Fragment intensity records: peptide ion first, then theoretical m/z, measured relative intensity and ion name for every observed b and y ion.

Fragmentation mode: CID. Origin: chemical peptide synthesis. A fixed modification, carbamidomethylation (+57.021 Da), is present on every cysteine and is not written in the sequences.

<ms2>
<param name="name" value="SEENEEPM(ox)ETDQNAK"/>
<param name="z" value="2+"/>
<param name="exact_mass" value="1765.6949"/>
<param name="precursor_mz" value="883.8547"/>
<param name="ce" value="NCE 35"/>
<mz_array>332.1928 346.1245 460.1674 525.2321 575.2784 589.2100 589.7534 676.3260 711.2961 718.2526 775.8174 805.3687 840.3387 952.4041 962.3408 1049.4568 1091.3833 1178.4994 1192.4310 1307.4580 1421.5850 1435.5166 1549.5594 1620.5966</mz_array>
<intensity_array>1 1 5 3 6 10 3 8 5 22 13 6 3 1 3 100 4 22 4 7 2 2 1 3</intensity_array>
<assignment>"y3" "b3" "b4" "y9++" "y5" "b5" "y10++" "y6" "y12++" "b6" "y13++" "y7" "y14++" "y8" "b8" "y9" "b9" "y10" "b10" "b11" "y12" "b12" "b13" "b14"</assignment>
</ms2>

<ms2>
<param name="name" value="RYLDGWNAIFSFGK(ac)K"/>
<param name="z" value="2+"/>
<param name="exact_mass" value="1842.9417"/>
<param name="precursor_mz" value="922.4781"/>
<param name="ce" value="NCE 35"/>
<mz_array>317.2183 374.2398 433.2558 521.3082 548.2827 605.3042 608.3402 618.8116 662.3276 755.4086 764.3726 791.3835 849.4254 868.4927 905.4265 939.5298 976.4636 1053.5728 1089.5476 1236.6160 1239.6521 1296.6736 1323.6481 1411.7004 1470.7164 1527.7379 1687.8479 1697.8435</mz_array>
<intensity_array>4 11 4 8 90 3 25 1 1 42 1 8 6 16 12 5 16 8 46 32 4 100 11 4 15 10 1 12</intensity_array>
<assignment>"y2" "y3" "b3" "y4" "b4" "b5" "y5" "b10++" "b11++" "y6" "b13++" "b6" "b14++" "y7" "b7" "y8" "b8" "y9" "b9" "b10" "y10" "y11" "b11" "y12" "b12" "b13" "y14" "b14"</assignment>
</ms2>

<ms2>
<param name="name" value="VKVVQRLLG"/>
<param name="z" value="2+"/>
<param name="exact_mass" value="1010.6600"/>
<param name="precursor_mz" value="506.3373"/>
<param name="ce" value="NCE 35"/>
<mz_array>228.1707 229.6579 327.2391 355.7372 392.7556 412.2793 426.3075 456.8031 458.3085 468.8213 554.3661 586.3671 685.4355 710.4672 784.5040 823.5512</mz_array>
<intensity_array>19 3 13 1 2 14 5 32 7 61 1 16 47 5 100 3</intensity_array>
<assignment>"b2" "y4++" "b3" "b6++" "y7++" "b7++" "b4" "y8++" "y4" "b8++" "b5" "y5" "y6" "b6" "y7" "b7"</assignment>
</ms2>

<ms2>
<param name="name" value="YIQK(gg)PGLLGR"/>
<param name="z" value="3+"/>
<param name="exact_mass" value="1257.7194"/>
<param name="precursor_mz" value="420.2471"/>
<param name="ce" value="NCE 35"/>
<mz_array>173.1159 175.1190 229.6579 232.1404 277.1547 306.6950 324.1792 345.2245 372.7056 401.2163 405.2133 427.7640 458.3085 491.7932 514.3004 515.3300 542.8111 548.3353 612.3828 647.3511 801.4254 914.5094</mz_array>
<intensity_array>8 5 2 31 28 100 20 52 11 51 23 13 42 82 25 36 2 11 42 27 2 1</intensity_array>
<assignment>"y3++" "y1" "y4++" "y2" "b2" "y6++" "b4++" "y3" "b5++" "b6++" "b3" "y7++" "y4" "y8++" "b8++" "y5" "b9++" "y9++" "y6" "b4" "b6" "b7"</assignment>
</ms2>

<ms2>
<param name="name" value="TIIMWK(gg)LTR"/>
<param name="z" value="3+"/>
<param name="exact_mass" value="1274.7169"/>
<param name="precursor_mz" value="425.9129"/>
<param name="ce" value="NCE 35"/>
<mz_array>175.1190 215.1390 276.1666 316.1979 328.2231 389.2507 409.2376 444.2440 474.7578 531.2999 587.8419 631.3886 817.4679</mz_array>
<intensity_array>1 10 3 4 2 8 6 2 9 100 1 1 2</intensity_array>
<assignment>"y1" "b2" "y2" "y4++" "b3" "y3" "y5++" "b6++" "y6++" "y7++" "y8++" "y4" "y5"</assignment>
</ms2>

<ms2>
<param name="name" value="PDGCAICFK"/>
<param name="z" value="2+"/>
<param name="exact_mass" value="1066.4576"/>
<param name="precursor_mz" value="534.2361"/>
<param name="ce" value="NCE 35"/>
<mz_array>213.0870 270.1085 294.1812 399.6855 428.1962 430.1391 454.2119 485.7097 501.1762 567.2960 614.2603 638.3331 774.2909 798.3637 855.3851 921.3593 970.4121</mz_array>
<intensity_array>22 9 13 2 1 12 59 1 11 32 20 44 9 14 100 8 54</intensity_array>
<assignment>"b2" "b3" "y2" "y6++" "y7++" "b4" "y3" "y8++" "b5" "y4" "b6" "y5" "b7" "y6" "y7" "b8" "y8"</assignment>
</ms2>

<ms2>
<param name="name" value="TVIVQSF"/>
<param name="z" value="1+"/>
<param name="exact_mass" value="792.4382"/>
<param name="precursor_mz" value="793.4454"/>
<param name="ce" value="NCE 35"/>
<mz_array>314.2074 381.1768 413.2758 480.2453 541.3344 593.3293 628.3665</mz_array>
<intensity_array>24 35 33 29 55 38 100</intensity_array>
<assignment>"b3" "y3" "b4" "y4" "b5" "y5" "b6"</assignment>
</ms2>

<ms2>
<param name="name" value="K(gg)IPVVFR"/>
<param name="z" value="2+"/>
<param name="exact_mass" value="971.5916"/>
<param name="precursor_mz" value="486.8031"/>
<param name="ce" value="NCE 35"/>
<mz_array>175.1190 309.1921 322.1874 356.2292 421.2558 520.3242 552.3504 617.3770 651.4188 730.4610 798.4872</mz_array>
<intensity_array>1 2 10 100 7 3 3 70 6 2 2</intensity_array>
<assignment>"y1" "y5++" "y2" "b2" "y3" "y4" "b4" "y5" "b5" "y6" "b6"</assignment>
</ms2>

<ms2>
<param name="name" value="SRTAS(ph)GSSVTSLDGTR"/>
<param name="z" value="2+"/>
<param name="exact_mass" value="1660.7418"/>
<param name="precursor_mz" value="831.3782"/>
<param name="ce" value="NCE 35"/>
<mz_array>244.1404 276.1666 333.1881 345.1881 416.2252 448.2150 468.2433 507.7162 511.7593 540.2700 551.2322 561.2991 583.2236 640.2451 648.3311 659.2877 665.2877 693.7985 727.2770 744.3223 749.3788 787.8621 814.3091 848.4472 913.3775 935.4792 1014.4252 1022.5113 1079.5327 1214.5413 1246.5311 1329.5682 1386.5897 1418.6158 1487.6373</mz_array>
<intensity_array>4 3 100 4 9 10 2 1 2 2 3 9 2 3 20 3 3 7 9 10 37 15 13 8 6 13 2 10 70 6 5 55 2 6 2</intensity_array>
<assignment>"b2" "y2" "y3" "b3" "b4" "y4" "y9++" "b10++" "y10++" "y11++" "b11++" "y5" "b5" "b6" "y6" "y13++" "b13++" "b14++" "b7" "b15++" "y7" "y15++" "b8" "y8" "b9" "y9" "b10" "y10" "y11" "b12" "y12" "b13" "b14" "y14" "b15"</assignment>
</ms2>

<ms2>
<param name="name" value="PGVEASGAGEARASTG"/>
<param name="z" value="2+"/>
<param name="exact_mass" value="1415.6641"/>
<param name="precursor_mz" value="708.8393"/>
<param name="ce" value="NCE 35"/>
<mz_array>254.1499 383.1925 454.2296 491.2572 541.2617 562.2944 577.2834 598.2831 620.7994 660.3129 669.3203 671.3233 691.3369 726.3417 748.3584 819.3955 855.3843 876.4170 926.4214 963.4490 1034.4861 1082.5225 1153.5596 1240.5917</mz_array>
<intensity_array>8 19 15 14 16 49 10 8 23 2 22 22 41 3 65 27 19 59 6 100 2 8 7 3</intensity_array>
<assignment>"b3" "b4" "b5" "y5" "b6" "y6" "b13++" "b7" "b14++" "y15++" "b8" "b15++" "y7" "b9" "y8" "y9" "b10" "y10" "b11" "y11" "y12" "b12" "b13" "b14"</assignment>
</ms2>

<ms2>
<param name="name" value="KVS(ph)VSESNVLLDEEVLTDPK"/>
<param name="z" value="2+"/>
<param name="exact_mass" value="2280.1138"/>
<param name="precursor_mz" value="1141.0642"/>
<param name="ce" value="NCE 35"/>
<mz_array>359.1925 460.2402 494.2374 573.3243 579.7981 581.2695 618.8154 636.3401 672.3926 676.3289 685.8743 710.3121 740.8502 742.8958 786.4118 797.3441 801.4352 805.3715 850.9331 854.9057 894.4491 911.3870 930.4778 943.9833 961.9716 1010.4554 1019.4850 1027.4824 1045.5048 1068.0114 1123.5394 1158.5889 1236.6235 1271.6730 1351.6505 1370.7413 1480.6931 1484.7843 1571.8163 1609.7357 1708.8041 1787.8909 1821.8882 1886.9594 1922.9358</mz_array>
<intensity_array>2 10 9 23 2 8 2 7 16 5 6 8 4 4 2 14 17 7 9 3 8 30 55 3 7 33 15 10 63 3 100 40 39 98 22 16 9 16 39 5 11 55 17 12 5</intensity_array>
<assignment>"y3" "y4" "b4" "y5" "y10++" "b5" "b11++" "y11++" "y6" "b12++" "y12++" "b6" "b13++" "y13++" "y14++" "b7" "y7" "b14++" "y15++" "b15++" "y16++" "b8" "y8" "y17++" "b17++" "b9" "b18++" "y18++" "y9" "b19++" "b10" "y10" "b11" "y11" "b12" "y12" "b13" "y13" "y14" "b14" "b15" "y16" "b16" "y17" "b17"</assignment>
</ms2>

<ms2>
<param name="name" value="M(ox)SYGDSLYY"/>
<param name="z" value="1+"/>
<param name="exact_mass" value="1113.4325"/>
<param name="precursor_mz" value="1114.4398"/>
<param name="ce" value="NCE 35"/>
<mz_array>345.1445 398.1380 455.1595 545.2606 570.1865 657.2184 660.2875 717.3090 770.3026 880.3723 933.3658 967.4044</mz_array>
<intensity_array>1 4 2 6 31 9 4 13 42 30 100 1</intensity_array>
<assignment>"y2" "b3" "b4" "y4" "b5" "b6" "y5" "y6" "b7" "y7" "b8" "y8"</assignment>
</ms2>

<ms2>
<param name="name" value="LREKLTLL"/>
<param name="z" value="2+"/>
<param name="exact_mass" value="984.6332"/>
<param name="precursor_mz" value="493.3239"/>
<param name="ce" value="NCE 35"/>
<mz_array>245.1860 270.1924 320.7107 346.2336 371.2345 399.2350 427.7766 436.7818 459.3177 527.3300 587.4127 640.4141 716.4553 741.4617 854.5458 872.5564</mz_array>
<intensity_array>16 6 8 4 13 6 100 41 1 19 2 50 4 24 10 1</intensity_array>
<assignment>"y2" "b2" "b5++" "y3" "b6++" "b3" "b7++" "y7++" "y4" "b4" "y5" "b5" "y6" "b6" "b7" "y7"</assignment>
</ms2>

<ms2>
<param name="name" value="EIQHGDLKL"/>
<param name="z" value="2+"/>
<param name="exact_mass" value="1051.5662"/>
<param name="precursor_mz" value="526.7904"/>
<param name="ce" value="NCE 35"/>
<mz_array>243.1339 260.1969 340.6536 341.6978 371.1925 373.2809 397.1956 405.7271 461.2431 462.2691 488.3079 508.2514 545.3293 565.2729 680.2998 682.3882 793.3839 810.4468 921.4789</mz_array>
<intensity_array>7 19 2 3 3 98 15 4 42 14 3 30 18 2 100 29 56 10 8</intensity_array>
<assignment>"b2" "y2" "b6++" "y6++" "b3" "y3" "b7++" "y7++" "b8++" "y8++" "y4" "b4" "y5" "b5" "b6" "y6" "b7" "y7" "b8"</assignment>
</ms2>